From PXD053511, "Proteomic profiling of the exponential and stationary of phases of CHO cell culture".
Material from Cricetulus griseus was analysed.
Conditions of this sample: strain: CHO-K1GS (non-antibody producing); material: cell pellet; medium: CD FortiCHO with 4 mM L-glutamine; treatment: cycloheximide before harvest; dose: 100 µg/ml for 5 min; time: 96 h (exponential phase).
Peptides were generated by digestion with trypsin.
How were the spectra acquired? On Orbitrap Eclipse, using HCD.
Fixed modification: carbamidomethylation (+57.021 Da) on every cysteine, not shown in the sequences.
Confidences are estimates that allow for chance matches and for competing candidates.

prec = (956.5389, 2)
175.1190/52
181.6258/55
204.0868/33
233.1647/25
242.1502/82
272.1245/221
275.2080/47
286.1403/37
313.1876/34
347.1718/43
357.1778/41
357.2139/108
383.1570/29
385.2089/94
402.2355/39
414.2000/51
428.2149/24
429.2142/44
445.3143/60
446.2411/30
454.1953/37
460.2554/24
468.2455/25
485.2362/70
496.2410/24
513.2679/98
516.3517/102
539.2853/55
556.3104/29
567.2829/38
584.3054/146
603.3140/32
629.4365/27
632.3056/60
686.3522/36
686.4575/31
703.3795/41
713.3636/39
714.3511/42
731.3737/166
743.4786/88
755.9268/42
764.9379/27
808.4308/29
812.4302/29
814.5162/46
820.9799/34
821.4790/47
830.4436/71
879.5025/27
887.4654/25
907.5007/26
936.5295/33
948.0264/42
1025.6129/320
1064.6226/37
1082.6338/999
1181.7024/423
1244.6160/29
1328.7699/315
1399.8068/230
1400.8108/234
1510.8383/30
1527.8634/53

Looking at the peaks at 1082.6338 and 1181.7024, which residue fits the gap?
A difference of 99.0686 is observed; it matches valine (V), residue mass 99.0684.

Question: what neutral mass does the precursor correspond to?
Evaluating 2 × (m/z − 1.00728) gives 1911.063 Da.

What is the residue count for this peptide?
The peptide has 20 residues.

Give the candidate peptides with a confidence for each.
VGDLQAFVGPNAGGIAGLKK
Estimated confidence: confident

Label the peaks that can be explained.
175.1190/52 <none>
181.6258/55 <none>
204.0868/33 <none>
233.1647/25 <none>
242.1502/82 <internal-LQ>
272.1245/221 <b3>
275.2080/47 <y2>
286.1403/37 <internal-GDL>
313.1876/34 <internal-LQA>
347.1718/43 <internal-QAF>
357.1778/41 <internal-DLQ>
357.2139/108 <a4>
383.1570/29 <none>
385.2089/94 <b4>
402.2355/39 <none>
414.2000/51 <internal-GDLQ>
428.2149/24 <internal-DLQA>
429.2142/44 <none>
445.3143/60 <y4>
446.2411/30 <internal-QAFV>
454.1953/37 <none>
460.2554/24 <internal-LQAF>
468.2455/25 <none>
485.2362/70 <none>
496.2410/24 <b5-NH3>
513.2679/98 <b5>
516.3517/102 <y5>
539.2853/55 <none>
556.3104/29 <a6>
567.2829/38 <b6-NH3>
584.3054/146 <b6>
603.3140/32 <none>
629.4365/27 <y6>
632.3056/60 <none>
686.3522/36 <none>
686.4575/31 <y7>
703.3795/41 <a7>
713.3636/39 <b7-H2O>
714.3511/42 <b7-NH3>
731.3737/166 <b7>
743.4786/88 <y8>
755.9268/42 <y16-NH3++>
764.9379/27 <none>
808.4308/29 <none>
812.4302/29 <b8-H2O>
814.5162/46 <y9>
820.9799/34 <y17++>
821.4790/47 <y17++ iso1>
830.4436/71 <b8>
879.5025/27 <none>
887.4654/25 <b9>
907.5007/26 <none>
936.5295/33 <none>
948.0264/42 <parent-NH3++>
1025.6129/320 <y11>
1064.6226/37 <none>
1082.6338/999 <y12>
1181.7024/423 <y13>
1244.6160/29 <none>
1328.7699/315 <y14>
1399.8068/230 <y15>
1400.8108/234 <y15 iso1>
1510.8383/30 <y16-NH3>
1527.8634/53 <y16>

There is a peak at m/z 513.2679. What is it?
The m/z 513.2679 peak is b5, meaning the first 5 residues (VGDLQ), charge 1+.

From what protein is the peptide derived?
Amino acid transporter heavy chain SLC3A2 (A0A8C2QQ95), residues 161 to 180; the same sequence is also encoded elsewhere (other genes: 3).

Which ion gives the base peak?
m/z 1082.6338 corresponds to y12, i.e. the last 12 residues (GPNAGGIAGLKK), charge 1+.

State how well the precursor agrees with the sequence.
The m/z should be 956.5362 in theory, so the error is +2.8 ppm.